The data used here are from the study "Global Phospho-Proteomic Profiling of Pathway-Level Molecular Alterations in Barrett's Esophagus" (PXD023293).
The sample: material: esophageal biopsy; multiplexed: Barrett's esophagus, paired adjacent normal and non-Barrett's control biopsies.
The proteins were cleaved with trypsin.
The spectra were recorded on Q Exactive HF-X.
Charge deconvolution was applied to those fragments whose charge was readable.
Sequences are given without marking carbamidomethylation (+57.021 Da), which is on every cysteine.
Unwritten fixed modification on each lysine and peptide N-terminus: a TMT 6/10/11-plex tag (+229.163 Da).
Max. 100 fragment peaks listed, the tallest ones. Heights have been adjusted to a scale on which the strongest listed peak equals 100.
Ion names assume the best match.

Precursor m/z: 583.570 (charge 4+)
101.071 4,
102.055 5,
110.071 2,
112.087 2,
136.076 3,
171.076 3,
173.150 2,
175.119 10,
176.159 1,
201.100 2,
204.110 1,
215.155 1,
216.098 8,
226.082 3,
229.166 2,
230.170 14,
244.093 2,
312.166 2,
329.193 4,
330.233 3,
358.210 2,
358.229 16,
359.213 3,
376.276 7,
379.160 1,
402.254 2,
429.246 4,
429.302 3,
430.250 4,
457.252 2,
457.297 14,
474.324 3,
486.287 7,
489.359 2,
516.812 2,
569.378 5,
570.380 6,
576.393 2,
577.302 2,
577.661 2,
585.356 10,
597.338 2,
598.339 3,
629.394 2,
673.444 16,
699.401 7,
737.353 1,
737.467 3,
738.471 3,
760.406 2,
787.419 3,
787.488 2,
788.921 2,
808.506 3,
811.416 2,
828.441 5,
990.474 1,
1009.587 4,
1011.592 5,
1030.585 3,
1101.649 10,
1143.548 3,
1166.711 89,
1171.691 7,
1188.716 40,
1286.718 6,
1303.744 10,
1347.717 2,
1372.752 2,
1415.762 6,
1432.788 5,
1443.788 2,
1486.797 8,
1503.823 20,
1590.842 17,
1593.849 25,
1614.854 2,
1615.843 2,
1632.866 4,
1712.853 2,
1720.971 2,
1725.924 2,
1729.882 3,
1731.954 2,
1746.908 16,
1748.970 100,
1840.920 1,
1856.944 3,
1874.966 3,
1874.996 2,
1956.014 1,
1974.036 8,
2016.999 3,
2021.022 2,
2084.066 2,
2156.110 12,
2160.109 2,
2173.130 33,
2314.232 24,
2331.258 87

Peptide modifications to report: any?
No, nothing to report.

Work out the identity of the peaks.
175.119 [y1 +R], 329.193 [y3 +PG], 457.252 [y4 +Q], 1188.716 [y8], 1303.744 [y9 +D], 1432.788 [y10 +E], 1503.823 [y11 +A], 1632.866 [y12 +E], 1746.908 [y13 +N], 1874.966 [y14 +Q], 1974.036 [y15 +V], 358.229 [b1 +Q], 457.297 [b2 +V], 585.356 [b3 +Q], 699.401 [b4 +N], 828.441 [b5 +E], 1143.548 [b8 +AED], 1874.996 [b12], 312.166 [y3-NH3], 1171.691 [y8-NH3], 1286.718 [y9-NH3], 1415.762 [y10-NH3], 1486.797 [y11-NH3], 1614.854 [y12-H2O], 1615.843 [y12-NH3], 1729.882 [y13-NH3], 1856.944 [y14-H2O], 1956.014 [y15-H2O], 811.416 [b5-NH3], 330.233 [a1], 429.302 [a2], 2331.258 [precursor], 101.071 [Imm-Q], 102.055 [Imm-E], 112.087 [Imm-R-NH3], 230.170 [whole tag]

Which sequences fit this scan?
1. QVQNEAEDAKFRQPGR, very strong

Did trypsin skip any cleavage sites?
After K10 and R12; 2 in total.

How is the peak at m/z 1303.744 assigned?
m/z 1303.744: y9, the last 9 residues (DAKFRQPGR), charge 1+.